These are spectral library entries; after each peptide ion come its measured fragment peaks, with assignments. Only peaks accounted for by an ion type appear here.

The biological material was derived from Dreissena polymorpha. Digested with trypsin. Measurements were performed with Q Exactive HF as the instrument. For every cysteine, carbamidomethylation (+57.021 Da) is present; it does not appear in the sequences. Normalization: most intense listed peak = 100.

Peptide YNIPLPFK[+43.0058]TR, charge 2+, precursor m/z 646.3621
120.081=3 [imm(F)]
136.076=53 [imm(Y)]
175.120=8 [y1]
183.149=22 [IP-CO internal]
211.144=12 [IP internal]
250.119=10 [a2]
261.087=18 [b2-NH3]
276.168=2 [y2]
278.114=100 [b2]
346.203=9 [y5++]
391.198=3 [b3]
447.267=2 [y3]
451.266=2 [y7++]
488.250=2 [b4]
594.336=2 [y4]
674.360=5 [y5-NH3]
691.389=33 [y5]
804.478=5 [y6]
884.499=10 [y7-NH3]
901.526=71 [y7]
1014.609=3 [y8]
Reliability: 90%